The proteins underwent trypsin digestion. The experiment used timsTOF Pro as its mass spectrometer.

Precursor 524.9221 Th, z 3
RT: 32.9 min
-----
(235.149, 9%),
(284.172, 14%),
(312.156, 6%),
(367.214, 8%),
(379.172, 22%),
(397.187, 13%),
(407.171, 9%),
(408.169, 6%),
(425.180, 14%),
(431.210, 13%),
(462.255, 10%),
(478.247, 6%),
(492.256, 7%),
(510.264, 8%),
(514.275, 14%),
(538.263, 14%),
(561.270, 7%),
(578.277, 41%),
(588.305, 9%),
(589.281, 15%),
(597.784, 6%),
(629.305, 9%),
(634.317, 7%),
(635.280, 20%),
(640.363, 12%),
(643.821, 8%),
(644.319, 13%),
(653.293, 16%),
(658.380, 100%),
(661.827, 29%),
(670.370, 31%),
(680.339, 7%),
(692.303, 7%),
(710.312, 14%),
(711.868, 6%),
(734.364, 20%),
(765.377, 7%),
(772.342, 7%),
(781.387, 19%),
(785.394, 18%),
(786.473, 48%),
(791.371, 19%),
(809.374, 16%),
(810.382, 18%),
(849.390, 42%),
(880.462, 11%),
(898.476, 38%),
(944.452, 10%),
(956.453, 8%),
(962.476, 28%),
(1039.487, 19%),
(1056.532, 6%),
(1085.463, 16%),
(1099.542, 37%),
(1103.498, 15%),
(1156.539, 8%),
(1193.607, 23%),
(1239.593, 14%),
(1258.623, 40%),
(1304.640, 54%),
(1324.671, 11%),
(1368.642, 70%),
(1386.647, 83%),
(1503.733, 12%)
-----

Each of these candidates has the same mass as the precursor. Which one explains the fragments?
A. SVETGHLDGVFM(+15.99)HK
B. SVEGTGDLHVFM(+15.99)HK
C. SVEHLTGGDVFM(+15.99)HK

Choice A (SVETGHLDGVFM(+15.99)HK). Matches (b and y ions) = 9 for A, 6 for B and 7 for C.

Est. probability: 99%
Identified fragments: 284.172 y2, 425.180 internal-ETGH, 431.210 y3, 514.275 y4-CH4SO, 578.277 y4, 629.305 y11(2+), 670.370 y6-CH4SO, 734.364 y6, 785.394 y7-CH4SO, 849.390 y7, 898.476 y8-CH4SO, 944.452 y8-H2O, 962.476 y8, 1099.542 y9, 1193.607 y11-CH4SO, 1239.593 y11-H2O, 1368.642 y12-H2O, 1386.647 y12